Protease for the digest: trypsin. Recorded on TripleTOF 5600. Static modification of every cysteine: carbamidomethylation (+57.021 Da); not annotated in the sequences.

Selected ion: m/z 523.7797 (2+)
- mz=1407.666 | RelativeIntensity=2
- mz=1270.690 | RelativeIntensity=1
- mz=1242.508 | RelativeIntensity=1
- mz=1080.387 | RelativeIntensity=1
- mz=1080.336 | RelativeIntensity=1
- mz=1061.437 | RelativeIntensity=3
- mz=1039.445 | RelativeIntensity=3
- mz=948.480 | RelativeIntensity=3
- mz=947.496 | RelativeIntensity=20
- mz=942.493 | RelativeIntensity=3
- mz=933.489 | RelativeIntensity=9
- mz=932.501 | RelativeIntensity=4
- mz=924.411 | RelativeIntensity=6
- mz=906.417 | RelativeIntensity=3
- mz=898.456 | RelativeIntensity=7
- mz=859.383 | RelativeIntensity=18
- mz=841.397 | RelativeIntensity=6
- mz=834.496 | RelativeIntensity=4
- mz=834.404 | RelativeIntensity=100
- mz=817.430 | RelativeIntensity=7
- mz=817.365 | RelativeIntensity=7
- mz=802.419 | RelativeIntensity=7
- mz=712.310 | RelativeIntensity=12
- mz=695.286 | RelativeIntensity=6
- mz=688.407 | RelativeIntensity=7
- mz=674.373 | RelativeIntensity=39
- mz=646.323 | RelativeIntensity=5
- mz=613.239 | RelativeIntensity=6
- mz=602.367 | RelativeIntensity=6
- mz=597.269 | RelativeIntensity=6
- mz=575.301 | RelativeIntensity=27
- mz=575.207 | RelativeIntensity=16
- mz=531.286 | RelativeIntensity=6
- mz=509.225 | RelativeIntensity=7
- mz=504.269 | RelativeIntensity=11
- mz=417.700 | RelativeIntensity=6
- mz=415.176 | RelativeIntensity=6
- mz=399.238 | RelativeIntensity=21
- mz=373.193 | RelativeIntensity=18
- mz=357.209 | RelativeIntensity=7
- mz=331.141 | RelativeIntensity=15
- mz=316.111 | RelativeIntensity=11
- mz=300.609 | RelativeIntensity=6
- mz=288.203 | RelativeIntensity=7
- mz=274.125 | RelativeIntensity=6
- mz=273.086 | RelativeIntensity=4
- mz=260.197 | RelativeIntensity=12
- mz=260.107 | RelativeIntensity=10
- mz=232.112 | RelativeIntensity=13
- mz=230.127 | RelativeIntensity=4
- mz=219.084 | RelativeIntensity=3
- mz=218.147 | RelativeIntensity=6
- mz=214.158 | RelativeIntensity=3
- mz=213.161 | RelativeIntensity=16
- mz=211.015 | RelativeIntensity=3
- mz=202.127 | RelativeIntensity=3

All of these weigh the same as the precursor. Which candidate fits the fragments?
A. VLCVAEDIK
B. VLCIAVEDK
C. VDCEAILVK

Best fit: A
Matched b and y ions by option: 9 for A, 6 for B and 2 for C.

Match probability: 99%
Peak labels: 260.197 y2, 504.269 y4, 575.301 y5, 674.373 y6, 834.404 y7, 417.700 y7 2+, 947.496 y8, 213.161 b2, 373.193 b3, 357.209 y3-H2O, 817.365 y7-NH3, 232.112 internal CV-CO, 260.107 internal CV, 274.125 internal LC, 331.141 internal CVA